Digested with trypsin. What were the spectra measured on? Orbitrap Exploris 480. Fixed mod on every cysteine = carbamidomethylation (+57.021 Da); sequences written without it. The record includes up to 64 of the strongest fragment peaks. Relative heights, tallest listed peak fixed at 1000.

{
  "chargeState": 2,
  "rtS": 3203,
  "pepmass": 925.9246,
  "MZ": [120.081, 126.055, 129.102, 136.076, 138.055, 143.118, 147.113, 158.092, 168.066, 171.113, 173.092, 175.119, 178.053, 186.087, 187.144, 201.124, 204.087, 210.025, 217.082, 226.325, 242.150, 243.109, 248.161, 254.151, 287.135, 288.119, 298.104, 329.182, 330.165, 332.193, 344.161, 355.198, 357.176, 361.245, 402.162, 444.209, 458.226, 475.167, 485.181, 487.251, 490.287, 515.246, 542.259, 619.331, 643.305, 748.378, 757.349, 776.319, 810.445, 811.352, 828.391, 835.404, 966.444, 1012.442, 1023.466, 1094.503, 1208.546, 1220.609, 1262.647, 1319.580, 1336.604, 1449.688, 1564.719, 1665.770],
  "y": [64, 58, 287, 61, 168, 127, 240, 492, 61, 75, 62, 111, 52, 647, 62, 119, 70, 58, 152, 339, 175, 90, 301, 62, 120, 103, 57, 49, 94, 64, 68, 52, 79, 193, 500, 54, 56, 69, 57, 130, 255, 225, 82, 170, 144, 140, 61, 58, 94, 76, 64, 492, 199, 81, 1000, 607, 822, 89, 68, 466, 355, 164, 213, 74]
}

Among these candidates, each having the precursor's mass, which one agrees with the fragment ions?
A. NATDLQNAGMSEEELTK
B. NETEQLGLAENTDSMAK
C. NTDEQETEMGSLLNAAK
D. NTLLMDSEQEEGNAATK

The peptide is NATDLQNAGMSEEELTK (A). Totals of matched b and y ions: 22 for A, 1 for B, 1 for C and 3 for D.

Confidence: firm
Peak annotations: y1-H2O+ 129.102, y1+ 147.113, a2+ 158.092, AT internal 173.092, b2+ 186.087, TD internal 217.082, LQ internal 242.150, QN internal 243.109, y2+ 248.161, b3+ 287.135, ATD internal 288.119, TDL internal 330.165, DLQ internal 357.176, y3+ 361.245, b4+ 402.162, TDLQ internal 458.226, SEEE internal 475.167, a5+ 487.251, y4+ 490.287, b5+ 515.246, y5+ 619.331, b6+ 643.305, y6+ 748.378, b7+ 757.349, b8-NH3+ 811.352, b8+ 828.391, y7+ 835.404, y8+ 966.444, y9+ 1023.466, y10+ 1094.503, y11+ 1208.546, y12-NH3+ 1319.580, y12+ 1336.604, y13+ 1449.688, y14+ 1564.719, y15+ 1665.770